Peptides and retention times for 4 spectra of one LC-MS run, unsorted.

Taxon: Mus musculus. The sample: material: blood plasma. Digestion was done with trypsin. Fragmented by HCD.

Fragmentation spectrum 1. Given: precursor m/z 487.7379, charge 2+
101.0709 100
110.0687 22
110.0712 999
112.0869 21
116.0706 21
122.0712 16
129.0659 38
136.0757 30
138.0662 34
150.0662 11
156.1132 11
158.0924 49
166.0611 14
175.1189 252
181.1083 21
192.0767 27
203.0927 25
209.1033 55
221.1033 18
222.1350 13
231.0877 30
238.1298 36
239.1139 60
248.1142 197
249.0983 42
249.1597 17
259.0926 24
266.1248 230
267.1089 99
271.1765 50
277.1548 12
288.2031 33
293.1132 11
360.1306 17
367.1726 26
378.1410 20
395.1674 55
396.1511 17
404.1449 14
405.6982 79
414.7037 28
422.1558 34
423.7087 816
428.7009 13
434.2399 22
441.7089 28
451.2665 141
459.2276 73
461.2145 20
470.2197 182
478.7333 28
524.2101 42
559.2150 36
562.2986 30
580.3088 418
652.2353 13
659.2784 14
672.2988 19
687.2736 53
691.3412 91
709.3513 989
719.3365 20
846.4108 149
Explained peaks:
175.1189	y1 +R
288.2031	y2 +I
451.2665	y3 +Y
580.3088	y4 +E
709.3513	y5 +E
846.4108	y6 +H
423.7087	y6^2+
459.2276	y7^2+ +A
129.0659	b2 +GA
266.1248	b3 +H
395.1674	b4 +E
524.2101	b5 +E
687.2736	b6 +Y
158.0924	y1-17
271.1765	y2-17
434.2399	y3-17
562.2986	y4-18
691.3412	y5-18
414.7037	y6-18^2+
248.1142	b3-18
101.0709	a2
238.1298	a3
367.1726	a4
659.2784	a6
478.7333	prec-18^2+
181.1083	int(AH-28)
209.1033	int(AH)
239.1139	int(HE-28)
249.0983	int(HE-18)
249.1597	int(YI-28)
259.0926	int(EE)
267.1089	int(HE)
277.1548	int(YI)
293.1132	int(EY)
378.1410	int(HEE-18)
396.1511	int(HEE)
404.1449	int(EEY-18)
422.1558	int(EEY)
559.2150	int(HEEY)
110.0712	immonium H
112.0869	immonium R-17
136.0757	immonium Y
First choice: GAHEEYIR
How sure: 99%
Elution time: 23.3 minutes

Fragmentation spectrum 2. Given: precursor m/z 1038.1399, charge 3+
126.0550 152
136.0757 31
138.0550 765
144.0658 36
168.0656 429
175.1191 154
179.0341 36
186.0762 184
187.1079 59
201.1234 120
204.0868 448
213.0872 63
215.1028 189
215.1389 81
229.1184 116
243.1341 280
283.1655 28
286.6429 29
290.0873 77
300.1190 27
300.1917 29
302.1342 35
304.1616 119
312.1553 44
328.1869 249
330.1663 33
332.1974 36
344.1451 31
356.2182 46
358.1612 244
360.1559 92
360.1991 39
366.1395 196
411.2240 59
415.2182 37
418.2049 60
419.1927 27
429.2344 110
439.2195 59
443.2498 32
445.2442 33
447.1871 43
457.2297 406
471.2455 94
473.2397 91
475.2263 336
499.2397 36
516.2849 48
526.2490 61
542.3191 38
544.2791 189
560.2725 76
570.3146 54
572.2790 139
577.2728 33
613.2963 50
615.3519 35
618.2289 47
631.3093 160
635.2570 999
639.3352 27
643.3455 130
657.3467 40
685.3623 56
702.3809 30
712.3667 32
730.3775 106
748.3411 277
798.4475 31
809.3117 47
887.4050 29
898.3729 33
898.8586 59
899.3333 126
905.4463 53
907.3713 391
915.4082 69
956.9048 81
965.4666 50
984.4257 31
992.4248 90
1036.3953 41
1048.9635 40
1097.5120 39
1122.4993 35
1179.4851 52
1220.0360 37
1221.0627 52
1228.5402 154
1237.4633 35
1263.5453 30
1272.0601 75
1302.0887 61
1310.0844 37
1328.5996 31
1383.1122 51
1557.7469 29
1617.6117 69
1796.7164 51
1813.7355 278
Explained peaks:
175.1191	y1 +R
304.1616	y2 +E
418.2049	y3 +N
475.2263	y4 +G
635.2570	y5 +C[Carbamidomethyl]
748.3411	y6 +I
899.3333	y7 +C[Trioxidation]
1036.3953	y8 +H
1237.4633	y10 +NS
1617.6117	y14
809.3117	y14^2+
1813.7355	y16 +PV
907.3713	y16^2+
956.9048	y17^2+ +V
992.4248	y18^2+ +A
1048.9635	y19^2+ +L
1122.4993	y20^2+ +F
1228.5402	y22^2+ +PD
1272.0601	y23^2+ +S
1328.5996	y24^2+ +I
215.1028	b2 +VD
328.1869	b3 +L
457.2297	b4 +E
570.3146	b5 +I
657.3467	b6 +S
618.2289	y5-17
1796.7164	y16-17
898.3729	y16-18^2+
898.8586	y16-17^2+
1220.0360	y22-17^2+
1263.5453	y23-17^2+
439.2195	b4-18
639.3352	b6-18
187.1079	a2
300.1917	a3
429.2344	a4
542.3191	a5
201.1234	int(IS)
213.0872	int(PD)
215.1389	int(LE-28)
229.1184	int(DL)
243.1341	int(LE)
300.1190	int(SPD)
312.1553	int(EIS-18)
330.1663	int(EIS)
332.1974	int(FLA)
356.2182	int(LEI)
358.1612	int(DLE)
360.1559	int(PDF)
443.2498	int(LEIS)
447.1871	int(SPDF)
471.2455	int(DLEI)
473.2397	int(PDFL)
544.2791	int(PDFLA)
577.2728	int(PVGGHE)
643.3455	int(PDFLAV)
First choice: VDLEISPDFLAVPVGGHENSHC[Trioxidation]IC[Carbamidomethyl]GNER
How sure: 90%
Elution time: 55.5 minutes

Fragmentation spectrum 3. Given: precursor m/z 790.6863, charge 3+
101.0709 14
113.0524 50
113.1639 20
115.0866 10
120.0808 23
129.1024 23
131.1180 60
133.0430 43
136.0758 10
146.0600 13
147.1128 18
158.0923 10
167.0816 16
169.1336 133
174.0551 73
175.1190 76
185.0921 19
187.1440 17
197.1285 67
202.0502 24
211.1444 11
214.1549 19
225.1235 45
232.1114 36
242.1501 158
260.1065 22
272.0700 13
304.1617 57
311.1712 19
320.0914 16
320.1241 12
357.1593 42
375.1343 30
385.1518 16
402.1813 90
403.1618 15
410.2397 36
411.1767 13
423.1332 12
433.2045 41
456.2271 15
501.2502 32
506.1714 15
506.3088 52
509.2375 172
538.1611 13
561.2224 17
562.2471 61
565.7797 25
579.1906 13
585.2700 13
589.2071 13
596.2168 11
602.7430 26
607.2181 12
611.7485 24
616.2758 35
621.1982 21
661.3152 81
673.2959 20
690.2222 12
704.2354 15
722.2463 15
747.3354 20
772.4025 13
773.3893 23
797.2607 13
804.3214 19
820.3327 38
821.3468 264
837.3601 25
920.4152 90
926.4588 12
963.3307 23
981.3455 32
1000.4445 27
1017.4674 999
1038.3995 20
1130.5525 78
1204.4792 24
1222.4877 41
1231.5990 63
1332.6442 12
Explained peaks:
175.1190	y1 +R
304.1617	y2 +E
433.2045	y3 +E
562.2471	y4 +E
661.3152	y5 +V
821.3468	y6 +C[Carbamidomethyl]
411.1767	y6^2+
920.4152	y7 +V
1017.4674	y8 +P
509.2375	y8^2+
1130.5525	y9 +L
565.7797	y9^2+
1231.5990	y10 +T
1332.6442	y11 +T
242.1501	b2 +IQ
402.1813	b3 +C[Carbamidomethyl]
501.2502	b4 +V
616.2758	b5 +D
673.2959	b6 +G
820.3327	b7 +M[Oxidation]
1038.3995	b8 +W[Dioxidation]
158.0923	y1-17
804.3214	y6-17
1000.4445	y8-17
225.1235	b2-17
385.1518	b3-17
1222.4877	b10-18
214.1549	a2
169.1336	int(PV-28)
197.1285	int(PV)
211.1444	int(LP)
232.1114	int(C[Carbamidomethyl]V-28)
260.1065	int(C[Carbamidomethyl]V)
320.0914	int(DGM[Oxidation])
320.1241	int(W[Dioxidation]T)
357.1593	int(PVC[Carbamidomethyl])
375.1343	int(C[Carbamidomethyl]VD)
423.1332	int(GM[Oxidation]W[Dioxidation])
456.2271	int(PVC[Carbamidomethyl]V)
538.1611	int(DGM[Oxidation]W[Dioxidation])
585.2700	int(PVC[Carbamidomethyl]VE)
101.0709	immonium Q
133.0430	immonium C(cam)
First choice: IQC[Carbamidomethyl]VDGM[Oxidation]W[Dioxidation]TTLPVC[Carbamidomethyl]VEEER
How sure: 90%
Elution time: 45.1 minutes

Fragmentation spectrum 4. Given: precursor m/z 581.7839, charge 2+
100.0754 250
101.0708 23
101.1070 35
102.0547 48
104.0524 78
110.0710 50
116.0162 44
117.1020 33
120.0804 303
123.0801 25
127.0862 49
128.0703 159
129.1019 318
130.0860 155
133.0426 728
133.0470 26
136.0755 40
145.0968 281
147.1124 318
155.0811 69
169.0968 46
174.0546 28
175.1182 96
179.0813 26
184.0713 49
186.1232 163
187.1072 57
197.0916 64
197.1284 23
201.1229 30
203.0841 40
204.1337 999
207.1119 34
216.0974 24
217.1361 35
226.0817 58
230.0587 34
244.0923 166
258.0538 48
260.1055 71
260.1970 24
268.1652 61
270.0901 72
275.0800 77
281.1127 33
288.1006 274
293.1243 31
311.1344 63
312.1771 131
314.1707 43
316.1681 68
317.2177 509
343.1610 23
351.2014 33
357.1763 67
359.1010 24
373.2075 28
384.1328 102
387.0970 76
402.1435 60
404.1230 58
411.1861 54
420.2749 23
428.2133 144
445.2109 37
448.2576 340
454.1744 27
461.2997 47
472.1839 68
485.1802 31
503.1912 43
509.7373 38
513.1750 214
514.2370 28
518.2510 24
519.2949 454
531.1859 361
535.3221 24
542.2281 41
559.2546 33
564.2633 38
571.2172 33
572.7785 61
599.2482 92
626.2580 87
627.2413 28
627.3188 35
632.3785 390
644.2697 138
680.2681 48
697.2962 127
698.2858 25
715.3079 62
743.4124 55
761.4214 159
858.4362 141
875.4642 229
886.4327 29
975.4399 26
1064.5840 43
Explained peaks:
147.1124	y1 +K
204.1337	y2 +G
317.2177	y3 +L
448.2576	y4 +M
519.2949	y5 +A
632.3785	y6 +L
761.4214	y7 +E
875.4642	y8 +N
518.2510	y9^2+ +C[Carbamidomethyl]
128.0703	b1 +[Formyl]-V
288.1006	b2 +C[Carbamidomethyl]
402.1435	b3 +N
531.1859	b4 +E
644.2697	b5 +L
715.3079	b6 +A
129.1019	y1-18
130.0860	y1-17
186.1232	y2-18
187.1072	y2-17
743.4124	y7-18
858.4362	y8-17
509.7373	y9-17^2+
270.0901	b2-18
384.1328	b3-18
513.1750	b4-18
626.2580	b5-18
627.2413	b5-17
697.2962	b6-18
698.2858	b6-17
100.0754	a1
260.1055	a2
503.1912	a4
572.7785	prec-18^2+
203.0841	int(AM)
216.0974	int(NE-28)
226.0817	int(NE-18)
244.0923	int(NE)
275.0800	int(C[Carbamidomethyl]N)
314.1707	int(ELA)
316.1681	int(LAM)
357.1763	int(NEL)
404.1230	int(C[Carbamidomethyl]NE)
428.2133	int(NELA)
445.2109	int(ELAM)
101.1070	immonium K
102.0547	immonium E
104.0524	immonium M
133.0426	immonium C(cam)
First choice: [Formyl]-VC[Carbamidomethyl]NELAMLGK
How sure: 90%
Elution time: 53.1 minutes